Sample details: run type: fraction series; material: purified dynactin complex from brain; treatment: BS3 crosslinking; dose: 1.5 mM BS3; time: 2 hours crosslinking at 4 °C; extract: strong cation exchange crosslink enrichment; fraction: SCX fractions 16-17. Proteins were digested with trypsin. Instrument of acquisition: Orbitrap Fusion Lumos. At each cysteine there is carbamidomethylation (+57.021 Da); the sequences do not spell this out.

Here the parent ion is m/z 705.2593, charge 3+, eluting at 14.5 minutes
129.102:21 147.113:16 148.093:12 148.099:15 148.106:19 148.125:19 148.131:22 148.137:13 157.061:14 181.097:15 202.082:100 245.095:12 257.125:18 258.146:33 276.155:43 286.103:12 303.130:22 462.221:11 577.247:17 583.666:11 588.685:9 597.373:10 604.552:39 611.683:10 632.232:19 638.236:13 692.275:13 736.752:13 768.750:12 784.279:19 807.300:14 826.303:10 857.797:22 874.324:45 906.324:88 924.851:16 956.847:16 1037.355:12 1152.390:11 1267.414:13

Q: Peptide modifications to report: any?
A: Yes, it bears oxidation on M5.

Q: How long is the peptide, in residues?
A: 19 residues in total.

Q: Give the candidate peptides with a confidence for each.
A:
1. SNTPM[+15.9949]GDKDDDDDDDADEK (0.99)

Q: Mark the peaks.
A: 129.10 is y1-H2O, 147.11 is y1, 202.08 is b2, 245.10 is int. PM[+15.9949], 258.15 is y2-H2O, 276.16 is y2, 286.10 is b3-NH3, 303.13 is b3, 462.22 is y4, 577.25 is y5, 604.55 is y16³⁺, 638.24 is y17³⁺, 692.28 is y6, 784.28 is y14²⁺, 807.30 is y7, 857.80 is y15²⁺, 874.32 is y16-CH4SO²⁺, 906.32 is y16²⁺, 924.85 is y17-CH4SO²⁺, 956.85 is y17²⁺, 1037.36 is y9, 1152.39 is y10, 1267.41 is y11